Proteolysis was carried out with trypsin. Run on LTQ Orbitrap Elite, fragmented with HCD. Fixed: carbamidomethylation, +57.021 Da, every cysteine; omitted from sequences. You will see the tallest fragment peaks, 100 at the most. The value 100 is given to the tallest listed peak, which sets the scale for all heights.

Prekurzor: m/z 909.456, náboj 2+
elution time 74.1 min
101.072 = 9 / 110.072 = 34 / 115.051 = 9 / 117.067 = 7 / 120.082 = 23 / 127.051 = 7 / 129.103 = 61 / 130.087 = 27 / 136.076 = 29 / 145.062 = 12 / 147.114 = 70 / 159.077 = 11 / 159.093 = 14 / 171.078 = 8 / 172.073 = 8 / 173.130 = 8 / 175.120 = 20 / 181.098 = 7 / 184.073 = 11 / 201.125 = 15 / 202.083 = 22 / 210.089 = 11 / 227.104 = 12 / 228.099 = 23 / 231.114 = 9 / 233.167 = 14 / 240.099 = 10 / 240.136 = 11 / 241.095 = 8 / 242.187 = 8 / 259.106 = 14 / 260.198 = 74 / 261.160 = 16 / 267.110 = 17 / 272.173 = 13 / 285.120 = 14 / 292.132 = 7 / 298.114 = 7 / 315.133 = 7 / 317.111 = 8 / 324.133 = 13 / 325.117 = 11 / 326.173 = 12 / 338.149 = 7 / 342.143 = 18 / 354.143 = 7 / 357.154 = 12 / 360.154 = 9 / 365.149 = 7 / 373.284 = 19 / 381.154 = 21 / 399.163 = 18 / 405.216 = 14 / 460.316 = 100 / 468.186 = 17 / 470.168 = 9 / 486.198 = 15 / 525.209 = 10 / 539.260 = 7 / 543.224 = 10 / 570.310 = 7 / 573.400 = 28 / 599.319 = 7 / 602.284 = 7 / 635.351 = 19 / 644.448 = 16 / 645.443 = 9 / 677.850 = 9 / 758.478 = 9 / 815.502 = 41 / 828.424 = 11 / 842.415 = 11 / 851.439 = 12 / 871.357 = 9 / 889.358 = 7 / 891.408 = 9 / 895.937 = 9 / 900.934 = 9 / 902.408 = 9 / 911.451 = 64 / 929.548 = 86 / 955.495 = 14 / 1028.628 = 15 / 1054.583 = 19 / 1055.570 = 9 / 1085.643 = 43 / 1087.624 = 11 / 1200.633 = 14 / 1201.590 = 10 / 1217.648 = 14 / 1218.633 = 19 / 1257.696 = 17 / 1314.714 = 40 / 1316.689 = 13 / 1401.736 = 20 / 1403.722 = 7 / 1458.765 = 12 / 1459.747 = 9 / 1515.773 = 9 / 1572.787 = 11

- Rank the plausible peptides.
  GSTGGGSGGDGVNGNAISILK
Match probability: 0.99

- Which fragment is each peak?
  {"y4": 460.316, "y9": 929.548, "y2": 260.198, "y1": 147.114, "y1-H2O": 129.103, "y11": 1085.643, "y8": 815.502, "y14": 1314.714, "y5": 573.400, "y1-NH3": 130.087, "b3-H2O": 228.099, "GGS internal": 202.083, "y15": 1401.736, "y3": 373.284, "b5-H2O": 342.143, "b6-H2O": 399.163, "y13": 1257.696, "b7-H2O": 486.198, "IS internal": 201.125, "b4-H2O": 285.120, "GGGS internal": 259.106, "y16": 1458.765, "b2": 145.062, "NGNA internal": 357.154, "GGS-H2O internal": 184.073, "TG internal": 159.077, "y19-H2O^2+": 828.424, "b8-H2O": 543.224, "b12-H2O": 871.357, "y7": 758.478, "GG internal": 115.051, "b5": 360.154, "y17": 1515.773, "SGGD internal": 317.111, "NG internal": 172.073, "y2-H2O": 242.187, "IS-CO internal": 173.130, "b2-H2O": 127.051, "a2": 117.067}

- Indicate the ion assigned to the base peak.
  That's y4 at m/z 460.316, in other words the last 4 residues (SILK), charge 1+.